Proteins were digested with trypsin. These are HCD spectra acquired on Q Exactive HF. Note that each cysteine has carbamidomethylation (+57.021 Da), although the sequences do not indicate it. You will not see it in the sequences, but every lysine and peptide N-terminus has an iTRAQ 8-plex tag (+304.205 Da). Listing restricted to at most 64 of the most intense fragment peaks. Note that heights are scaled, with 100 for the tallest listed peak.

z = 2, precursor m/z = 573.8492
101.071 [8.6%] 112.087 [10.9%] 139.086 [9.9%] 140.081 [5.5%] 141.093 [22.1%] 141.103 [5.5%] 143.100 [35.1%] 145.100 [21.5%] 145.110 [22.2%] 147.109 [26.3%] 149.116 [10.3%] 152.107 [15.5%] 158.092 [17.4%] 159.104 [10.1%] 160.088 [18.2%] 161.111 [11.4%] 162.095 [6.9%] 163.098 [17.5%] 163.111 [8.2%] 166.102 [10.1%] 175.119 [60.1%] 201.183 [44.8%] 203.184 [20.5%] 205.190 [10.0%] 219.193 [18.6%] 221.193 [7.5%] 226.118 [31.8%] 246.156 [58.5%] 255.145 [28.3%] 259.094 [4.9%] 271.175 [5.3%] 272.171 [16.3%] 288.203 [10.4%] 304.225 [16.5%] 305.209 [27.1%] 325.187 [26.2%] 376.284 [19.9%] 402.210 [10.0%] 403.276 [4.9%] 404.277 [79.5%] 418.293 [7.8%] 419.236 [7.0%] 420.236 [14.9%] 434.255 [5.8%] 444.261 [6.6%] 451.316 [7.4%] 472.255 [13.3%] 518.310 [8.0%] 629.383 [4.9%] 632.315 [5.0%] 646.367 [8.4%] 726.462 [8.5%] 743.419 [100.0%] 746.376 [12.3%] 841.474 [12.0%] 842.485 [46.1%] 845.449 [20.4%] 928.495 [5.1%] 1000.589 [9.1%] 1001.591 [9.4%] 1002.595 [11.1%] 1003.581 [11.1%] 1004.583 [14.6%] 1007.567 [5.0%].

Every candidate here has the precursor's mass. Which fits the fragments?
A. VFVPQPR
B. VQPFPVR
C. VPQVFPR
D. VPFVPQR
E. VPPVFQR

C.

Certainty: 99%
Fragment assignments: 101.071 = immonium Q, 112.087 = immonium R-NH3, 158.092 = y1-NH3+, 175.119 = y1+, 255.145 = y2-NH3+, 272.171 = y2+, 325.187 = internal PQV, 376.284 = a1+, 402.210 = y3-NH3+, 404.277 = b1+, 419.236 = y3+, 472.255 = internal PQVF, 518.310 = y4+, 629.383 = b3+, 646.367 = y5+, 743.419 = y6+